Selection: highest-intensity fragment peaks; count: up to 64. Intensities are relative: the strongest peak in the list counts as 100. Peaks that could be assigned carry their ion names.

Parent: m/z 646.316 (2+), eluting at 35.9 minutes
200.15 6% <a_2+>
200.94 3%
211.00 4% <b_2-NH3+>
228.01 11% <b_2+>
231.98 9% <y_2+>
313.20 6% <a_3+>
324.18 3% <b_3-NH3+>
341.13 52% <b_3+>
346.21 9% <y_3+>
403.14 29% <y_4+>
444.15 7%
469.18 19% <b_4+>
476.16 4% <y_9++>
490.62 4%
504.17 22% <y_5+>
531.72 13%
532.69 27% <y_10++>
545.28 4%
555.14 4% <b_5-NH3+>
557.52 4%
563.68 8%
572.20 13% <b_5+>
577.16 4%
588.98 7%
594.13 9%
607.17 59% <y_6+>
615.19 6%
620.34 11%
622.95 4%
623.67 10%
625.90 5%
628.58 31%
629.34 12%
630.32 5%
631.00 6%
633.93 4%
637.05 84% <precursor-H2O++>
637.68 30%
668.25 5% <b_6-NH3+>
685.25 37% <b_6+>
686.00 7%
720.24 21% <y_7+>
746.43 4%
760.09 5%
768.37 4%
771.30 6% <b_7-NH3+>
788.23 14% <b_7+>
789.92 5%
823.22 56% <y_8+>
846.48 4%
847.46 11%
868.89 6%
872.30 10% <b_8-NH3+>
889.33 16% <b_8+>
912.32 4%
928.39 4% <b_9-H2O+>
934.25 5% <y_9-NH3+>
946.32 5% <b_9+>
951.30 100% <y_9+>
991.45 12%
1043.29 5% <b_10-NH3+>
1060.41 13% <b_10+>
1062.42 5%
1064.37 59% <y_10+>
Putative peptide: NLLQCICTGNGR, 99%
Modifications: none; Calculated mass: 1290.6173 Da; Protein match: Fibronectin (FN1, P02751); Specificity: one end was not made by the enzyme

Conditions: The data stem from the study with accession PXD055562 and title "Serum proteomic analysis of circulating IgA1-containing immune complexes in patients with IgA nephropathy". Organism of origin: Homo sapiens. The study asks which serum proteins travel with IgA1 in circulating immune complexes in IgA nephropathy. Serum IgA1 from patients and healthy controls was purified and separated by size exclusion chromatography into three molecular forms: immune complexes, polymeric IgA1 and monomeric IgA1. Each form was proteolytically digested and its proteome profiled by LC-MS. Digestion enzyme: trypsin. Spectra were acquired on LTQ Orbitrap Velos. The fragment scans are low resolution (about ±0.5 m/z).